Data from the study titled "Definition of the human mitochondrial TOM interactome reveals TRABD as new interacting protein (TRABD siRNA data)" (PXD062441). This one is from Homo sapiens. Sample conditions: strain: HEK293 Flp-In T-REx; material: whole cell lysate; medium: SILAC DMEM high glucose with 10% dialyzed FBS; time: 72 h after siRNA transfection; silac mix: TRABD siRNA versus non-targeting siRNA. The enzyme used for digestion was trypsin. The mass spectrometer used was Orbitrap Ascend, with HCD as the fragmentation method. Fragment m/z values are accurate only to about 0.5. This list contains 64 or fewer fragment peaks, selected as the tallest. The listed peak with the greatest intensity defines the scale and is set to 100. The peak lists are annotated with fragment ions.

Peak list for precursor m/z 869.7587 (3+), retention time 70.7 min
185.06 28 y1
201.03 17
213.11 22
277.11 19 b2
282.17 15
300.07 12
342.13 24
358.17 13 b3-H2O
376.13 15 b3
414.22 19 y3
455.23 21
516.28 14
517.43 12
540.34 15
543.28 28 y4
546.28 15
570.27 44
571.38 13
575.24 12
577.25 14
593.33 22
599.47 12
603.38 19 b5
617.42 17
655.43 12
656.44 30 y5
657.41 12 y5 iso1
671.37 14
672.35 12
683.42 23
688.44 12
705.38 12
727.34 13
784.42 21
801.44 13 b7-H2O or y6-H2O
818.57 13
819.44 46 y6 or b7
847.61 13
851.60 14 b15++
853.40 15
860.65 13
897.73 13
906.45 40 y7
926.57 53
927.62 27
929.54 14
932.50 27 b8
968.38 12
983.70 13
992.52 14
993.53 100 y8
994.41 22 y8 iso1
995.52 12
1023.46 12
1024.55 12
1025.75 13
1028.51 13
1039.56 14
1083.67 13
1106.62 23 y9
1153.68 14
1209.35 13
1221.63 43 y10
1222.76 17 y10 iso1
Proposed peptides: {"FEVNISELPDEIDISSYIEQTR[Label:13C(6)15N(4)]": "very strong, 99%"}
Chemical formula: C108[13C]6H177N23[15N]4O42
Mass error: -3.2 ppm
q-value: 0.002
Protein match: Spliceosome RNA helicase DDX39B (DDX39B, Q13838)
Organism: Homo sapiens
Residues whose order the peaks leave open: F1-E2, N4-I5, S6-L8, P9-I12, S16-Y17, Q20-T21